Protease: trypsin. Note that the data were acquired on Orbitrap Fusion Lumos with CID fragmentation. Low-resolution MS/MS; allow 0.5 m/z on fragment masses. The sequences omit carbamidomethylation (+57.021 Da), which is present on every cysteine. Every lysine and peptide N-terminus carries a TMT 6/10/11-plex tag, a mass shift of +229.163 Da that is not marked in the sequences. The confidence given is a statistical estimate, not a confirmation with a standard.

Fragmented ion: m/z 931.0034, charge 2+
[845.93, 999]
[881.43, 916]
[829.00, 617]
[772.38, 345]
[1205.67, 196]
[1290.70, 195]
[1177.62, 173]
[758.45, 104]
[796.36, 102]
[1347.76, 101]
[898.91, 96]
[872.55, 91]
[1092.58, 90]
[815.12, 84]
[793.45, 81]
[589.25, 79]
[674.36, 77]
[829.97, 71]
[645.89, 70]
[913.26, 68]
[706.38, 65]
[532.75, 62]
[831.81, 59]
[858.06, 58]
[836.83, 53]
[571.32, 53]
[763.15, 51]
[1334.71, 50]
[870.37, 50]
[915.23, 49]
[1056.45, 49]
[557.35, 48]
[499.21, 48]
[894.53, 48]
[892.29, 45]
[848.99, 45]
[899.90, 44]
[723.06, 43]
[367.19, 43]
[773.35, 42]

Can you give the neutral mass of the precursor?
Neutral mass = 2 × (m/z − 1.00728) = 1859.992 Da.

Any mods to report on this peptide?
No modification to report.

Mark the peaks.
829.00 is b14^2, 772.38 is b13^2, 1290.70 is b10, 1177.62 is b9, 1347.76 is b11, 571.32 is y5, 499.21 is b3, 894.53 is b6, 367.19 is b2-NH3

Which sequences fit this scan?
GPDEEHLGILGPVIW [near certain, 99%]

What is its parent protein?
Ceruloplasmin (Cp, P13635), residues 439 to 453.